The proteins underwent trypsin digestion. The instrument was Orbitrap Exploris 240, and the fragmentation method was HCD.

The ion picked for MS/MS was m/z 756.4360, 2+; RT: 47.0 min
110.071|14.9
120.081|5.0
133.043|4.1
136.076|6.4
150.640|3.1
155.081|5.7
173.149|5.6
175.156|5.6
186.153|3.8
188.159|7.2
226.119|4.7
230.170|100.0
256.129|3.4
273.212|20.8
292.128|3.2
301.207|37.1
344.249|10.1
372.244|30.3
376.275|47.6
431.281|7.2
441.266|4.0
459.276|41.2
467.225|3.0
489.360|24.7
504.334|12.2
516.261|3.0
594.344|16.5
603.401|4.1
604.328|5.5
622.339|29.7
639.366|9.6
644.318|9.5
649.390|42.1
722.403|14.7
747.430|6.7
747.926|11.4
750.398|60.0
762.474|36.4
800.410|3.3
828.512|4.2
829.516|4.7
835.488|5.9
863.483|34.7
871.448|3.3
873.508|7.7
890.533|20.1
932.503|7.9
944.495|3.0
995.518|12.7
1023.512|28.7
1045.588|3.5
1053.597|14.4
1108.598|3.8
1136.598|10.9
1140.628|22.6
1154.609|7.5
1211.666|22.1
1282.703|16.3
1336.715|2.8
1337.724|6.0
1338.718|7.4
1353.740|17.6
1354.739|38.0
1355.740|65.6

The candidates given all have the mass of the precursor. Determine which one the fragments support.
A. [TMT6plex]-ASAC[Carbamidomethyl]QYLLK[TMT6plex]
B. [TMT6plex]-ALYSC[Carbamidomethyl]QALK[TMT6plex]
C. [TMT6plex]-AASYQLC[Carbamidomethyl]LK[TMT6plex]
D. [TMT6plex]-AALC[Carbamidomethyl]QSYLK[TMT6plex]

Candidate C.

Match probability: 0.99
Peak labels: 230.170 -> cleaved tag; 750.398 -> b5; 376.275 -> y1; 649.390 -> y3; 459.276 -> b3; 301.207 -> b1; 762.474 -> y4; 863.483 -> b6; 372.244 -> b2; 622.339 -> b4; 1023.512 -> b7; 489.360 -> y2; 1140.628 -> y7; 1211.666 -> y8; 273.212 -> a1; 890.533 -> y5; 594.344 -> a4; 722.403 -> a5; 1053.597 -> y6; 995.518 -> a7; 747.926 -> parent-NH3(2+); 1136.598 -> b8; 344.249 -> a2; 873.508 -> y5-NH3; 431.281 -> a3; 747.430 -> parent-H2O(2+); 136.076 -> Imm-Y; 835.488 -> a6; 604.328 -> b4-H2O; 133.043 -> Imm-C(cam); 441.266 -> b3-H2O; 1108.598 -> a8; 292.128 -> int(YQ)